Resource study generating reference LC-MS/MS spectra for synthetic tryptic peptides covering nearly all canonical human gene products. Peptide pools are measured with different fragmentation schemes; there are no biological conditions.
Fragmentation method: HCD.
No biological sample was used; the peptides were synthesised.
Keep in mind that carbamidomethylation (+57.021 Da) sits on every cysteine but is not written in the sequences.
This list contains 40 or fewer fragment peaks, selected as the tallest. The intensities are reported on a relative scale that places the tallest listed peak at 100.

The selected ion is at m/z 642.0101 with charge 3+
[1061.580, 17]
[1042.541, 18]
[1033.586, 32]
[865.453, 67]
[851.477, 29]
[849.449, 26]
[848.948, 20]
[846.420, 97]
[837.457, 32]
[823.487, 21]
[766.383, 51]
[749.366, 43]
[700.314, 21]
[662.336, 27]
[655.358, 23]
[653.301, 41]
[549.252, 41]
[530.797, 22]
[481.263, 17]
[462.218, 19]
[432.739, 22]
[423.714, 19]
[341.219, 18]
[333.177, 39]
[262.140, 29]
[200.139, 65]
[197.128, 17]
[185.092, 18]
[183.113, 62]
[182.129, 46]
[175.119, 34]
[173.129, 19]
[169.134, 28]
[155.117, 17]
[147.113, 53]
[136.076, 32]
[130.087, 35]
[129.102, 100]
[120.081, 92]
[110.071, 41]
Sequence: QVGDGGRLVPVPSLSEADK (99%)
PTMs: none
Molecular formula: C82H138N24O29
Precursor error: +1.2 ppm
Cleavages seen: 10 of 18
Observed mass: 1923.008 Da
Order not fixed by the main ion series: Q1-V2, G3-V9, P10-V11
What each peak is: 129.102 [y(1)-H2O] | 846.420 [y(8)] | 865.453 [b(9)-NH3] | 200.139 [a(2)] | 147.113 [y(1)] | 766.383 [b(8)-NH3] | 749.366 [y(7)] | 549.252 [y(5)] | 653.301 [b(7)-NH3] | 333.177 [y(3)] | 130.087 [y(1)-NH3] | 262.140 [y(2)] | 169.134 [VP-CO internal] | 662.336 [y(6)] | 849.449 [y(17) 2+ 13C] | 432.739 [b(9)-H2O 2+] | 530.797 [b(11)-H2O 2+] | 848.948 [y(17) 2+] | 462.218 [y(4)] | 423.714 [y(8) 2+] | 185.092 [PS internal] | 1042.541 [y(10)] | 197.128 [VP internal] | 1061.580 [b(11)-NH3] | 481.263 [b(10)-H2O 2+]